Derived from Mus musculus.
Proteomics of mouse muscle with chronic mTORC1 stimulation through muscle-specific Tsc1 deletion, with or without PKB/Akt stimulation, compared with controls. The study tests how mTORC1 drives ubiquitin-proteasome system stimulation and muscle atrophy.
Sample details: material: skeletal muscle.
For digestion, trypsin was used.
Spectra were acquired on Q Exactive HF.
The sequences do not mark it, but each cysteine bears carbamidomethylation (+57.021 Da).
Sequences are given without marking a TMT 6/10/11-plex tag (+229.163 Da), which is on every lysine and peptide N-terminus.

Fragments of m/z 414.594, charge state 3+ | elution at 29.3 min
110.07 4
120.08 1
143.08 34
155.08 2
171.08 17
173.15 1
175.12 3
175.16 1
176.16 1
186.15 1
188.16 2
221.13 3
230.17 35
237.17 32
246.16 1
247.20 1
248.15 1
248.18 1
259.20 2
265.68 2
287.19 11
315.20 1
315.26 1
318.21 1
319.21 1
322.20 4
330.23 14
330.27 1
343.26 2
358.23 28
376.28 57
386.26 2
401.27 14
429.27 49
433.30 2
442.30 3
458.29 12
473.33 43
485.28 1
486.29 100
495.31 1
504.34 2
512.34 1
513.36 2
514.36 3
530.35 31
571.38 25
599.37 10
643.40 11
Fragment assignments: 376.28 is y1 +K | 473.33 is y2 +P | 237.17 is y2(2+) | 530.35 is y3 +G | 265.68 is y3(2+) | 643.40 is y4 +P(ox) | 322.20 is y4(2+) | 287.19 is b1 +G | 358.23 is b2 +A | 429.27 is b3 +A | 486.29 is b4 +G | 599.37 is b5 +L | 512.34 is y3-18 | 259.20 is a1 | 330.23 is a2 | 401.27 is a3 | 458.29 is a4 | 571.38 is a5 | 143.08 is int. AA | 155.08 is int. GP | 171.08 is int. P(ox)G | 230.17 is cleaved tag
Best hit: GAAGLP(ox)GPK
Confidence in the match: 0.90
Competing matches: none found
PTMs: oxidation on P6 | Elemental formula: C50[13C]8H98N12[15N]2O15 | Matched intensity: 92% | Backbone bonds with an ion: 8 of 8 | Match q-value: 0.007 | Observed mass: 1240.760 Da | Residues whose order the peaks leave open: none